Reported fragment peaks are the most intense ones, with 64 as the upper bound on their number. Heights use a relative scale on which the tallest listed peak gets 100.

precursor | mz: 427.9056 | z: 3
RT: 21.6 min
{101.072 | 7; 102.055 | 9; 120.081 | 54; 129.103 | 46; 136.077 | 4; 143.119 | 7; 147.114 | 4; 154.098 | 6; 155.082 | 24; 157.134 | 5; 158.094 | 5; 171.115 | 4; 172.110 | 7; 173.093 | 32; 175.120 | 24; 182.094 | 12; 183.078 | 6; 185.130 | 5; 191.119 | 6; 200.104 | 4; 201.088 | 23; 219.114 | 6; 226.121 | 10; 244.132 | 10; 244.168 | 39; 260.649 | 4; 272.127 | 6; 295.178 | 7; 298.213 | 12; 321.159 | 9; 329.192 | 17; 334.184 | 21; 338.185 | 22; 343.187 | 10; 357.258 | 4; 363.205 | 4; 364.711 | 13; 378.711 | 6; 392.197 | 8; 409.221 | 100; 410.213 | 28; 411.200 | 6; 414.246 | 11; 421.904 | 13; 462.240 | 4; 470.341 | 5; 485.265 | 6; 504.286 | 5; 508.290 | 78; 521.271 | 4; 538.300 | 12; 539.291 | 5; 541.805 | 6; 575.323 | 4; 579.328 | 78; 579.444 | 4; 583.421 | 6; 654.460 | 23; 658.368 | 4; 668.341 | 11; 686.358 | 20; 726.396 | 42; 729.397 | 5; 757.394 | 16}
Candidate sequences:
  QALDKFAVAYR (confidence 99%)
Error: +5.6 ppm | Share of listed intensity explained: 60% | Bond coverage: 8 of 10 | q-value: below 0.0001 | Protein match: (Fe-S)-binding protein (C3Y92_09480, A0A4P6HN49) | Protein positions: 25-35 | Observed mass: 1280.695 Da
Peak annotations: 409.22 y3, 579.33 y5, 508.29 y4, 120.08 imm(F), 726.40 y6, 175.12 y1, 338.19 y2, 686.36 b6-NH3, 757.39 b7-NH3, 421.90 precursor-H2O 3+, 538.30 b5-H2O, 182.09 b2-H2O, 244.13 internal-DK, 343.19 b6-H2O 2+, 321.16 y2-NH3, 392.20 y3-NH3, 172.11 a2, 143.12 internal-AV-CO, 101.07 a1, 295.18 b3-H2O, 191.12 internal-FA-CO, 183.08 b2-NH3, 541.81 y9 2+, 485.27 y8 2+, 219.11 internal-FA, 378.71 b7-H2O 2+, 157.13 internal-AL-CO, 158.09 y1-NH3, 504.29 internal-LDKF, 185.13 internal-AL, 200.10 b2, 136.08 imm(Y), 171.12 internal-AV, 462.24 internal-DKFA

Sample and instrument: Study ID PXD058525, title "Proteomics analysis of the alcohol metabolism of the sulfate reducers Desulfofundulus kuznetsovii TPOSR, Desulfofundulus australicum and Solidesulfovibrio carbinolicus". Sample conditions: material: cells; genotype: wild type; treatment: electron donor: ethanol; dose: 20 mM; medium: sulfate basal medium with cobalt and vitamin B12; time: mid-exponential phase. Protease used: trypsin. The peptide ions were fragmented by HCD; the mass spectrometer was Orbitrap Exploris 480.